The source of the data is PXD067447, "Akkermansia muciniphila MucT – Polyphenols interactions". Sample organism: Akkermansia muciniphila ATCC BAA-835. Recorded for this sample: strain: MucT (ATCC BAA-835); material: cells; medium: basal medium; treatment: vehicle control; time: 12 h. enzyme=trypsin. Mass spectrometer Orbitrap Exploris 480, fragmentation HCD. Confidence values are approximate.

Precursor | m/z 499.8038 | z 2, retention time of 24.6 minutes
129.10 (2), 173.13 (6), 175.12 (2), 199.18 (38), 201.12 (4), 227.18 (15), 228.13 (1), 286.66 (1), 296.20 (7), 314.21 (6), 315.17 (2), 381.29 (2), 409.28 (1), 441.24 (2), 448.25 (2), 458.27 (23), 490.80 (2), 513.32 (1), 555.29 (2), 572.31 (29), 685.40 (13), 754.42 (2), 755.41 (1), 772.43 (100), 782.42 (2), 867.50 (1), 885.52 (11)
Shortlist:
1. LLSINPVSR 99%
Mods: none | Bond coverage: 6 of 8 | Protein: Putative ATP/GTP-binding protein (Amuc_0066, B2ULC2) | Protein positions: 210-218 | Taxon: Akkermansia muciniphila | Measured neutral mass: 997.593 Da | Order taken from the database: P6-S8
Peak annotations:
129.10 2 ?
173.13 6 int(LS-CO)
175.12 2 y(1)
199.18 38 a(2)
201.12 4 int(LS)
227.18 15 b(2)
228.13 1 int(IN)
286.66 1 y(5)(2+)
296.20 7 b(3)-H2O
314.21 6 b(3)
315.17 2 int(SIN)
381.29 2 ?
409.28 1 b(4)-H2O
441.24 2 y(4)-NH3
448.25 2 ?
458.27 23 y(4)
490.80 2 precursor-H2O(2+)
513.32 1 ?
555.29 2 y(5)-NH3
572.31 29 y(5)
685.40 13 y(6)
754.42 2 y(7)-H2O
755.41 1 ?
772.43 100 y(7)
782.42 2 ?
867.50 1 y(8)-H2O
885.52 11 y(8)